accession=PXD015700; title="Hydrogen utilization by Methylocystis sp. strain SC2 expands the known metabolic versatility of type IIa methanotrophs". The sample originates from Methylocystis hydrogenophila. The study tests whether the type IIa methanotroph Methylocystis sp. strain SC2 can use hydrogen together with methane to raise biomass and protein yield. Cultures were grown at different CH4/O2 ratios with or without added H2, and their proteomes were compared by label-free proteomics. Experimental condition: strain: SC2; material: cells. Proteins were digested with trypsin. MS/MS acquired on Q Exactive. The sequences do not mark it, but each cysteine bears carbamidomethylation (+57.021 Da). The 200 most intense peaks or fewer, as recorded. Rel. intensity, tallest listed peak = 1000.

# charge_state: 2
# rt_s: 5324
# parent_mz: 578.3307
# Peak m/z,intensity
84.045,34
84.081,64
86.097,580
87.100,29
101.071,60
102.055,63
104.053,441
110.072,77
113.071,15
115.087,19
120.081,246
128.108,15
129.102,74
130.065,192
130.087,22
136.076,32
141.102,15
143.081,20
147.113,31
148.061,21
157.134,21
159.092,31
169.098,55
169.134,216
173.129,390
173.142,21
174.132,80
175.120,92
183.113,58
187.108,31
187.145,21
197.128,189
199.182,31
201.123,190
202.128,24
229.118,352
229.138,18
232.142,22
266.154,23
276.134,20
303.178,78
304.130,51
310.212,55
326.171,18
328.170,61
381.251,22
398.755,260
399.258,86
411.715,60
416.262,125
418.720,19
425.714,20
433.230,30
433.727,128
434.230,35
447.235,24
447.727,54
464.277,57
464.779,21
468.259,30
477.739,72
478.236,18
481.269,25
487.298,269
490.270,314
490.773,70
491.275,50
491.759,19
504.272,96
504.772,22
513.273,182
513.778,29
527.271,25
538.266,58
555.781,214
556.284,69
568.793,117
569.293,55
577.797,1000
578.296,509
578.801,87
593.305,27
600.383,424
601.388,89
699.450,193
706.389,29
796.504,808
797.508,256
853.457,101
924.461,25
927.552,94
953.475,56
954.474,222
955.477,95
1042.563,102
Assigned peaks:
175.120	y1
232.142	y2
303.178	y3
416.262	y4
487.298	y5
600.383	y6
699.450	y7
796.504	y8
398.755	y8(2+)
927.552	y9
464.277	y9(2+)
1042.563	y10
229.118	b2
513.273	y10-NH3(2+)
538.266	b5-H2O
201.123	a2
169.134	internal-PV-CO
197.128	internal-PV
310.212	internal-PVL
328.170	internal-MPV
381.251	internal-PVLA
86.097	imm(L/I)
104.053	imm(M)
87.100	imm(L/I) iso1
202.128	a2 iso1
399.258	y8(2+) iso1
464.779	y9(2+) iso1
513.778	y10-NH3(2+) iso1
601.388	y6 iso1
797.508	y8 iso1
ID: LDMPVLAIAGR
Confidence: 0.99
Modified residues: none
Chemical formula: C51H90N14O14S
Calculated monoisotopic mass: 1154.6482 Da
Precursor error: -1.1 ppm
Matched intensity: 49%
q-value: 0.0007
Precursor neutral mass: 1154.647 Da
Order taken from the database: none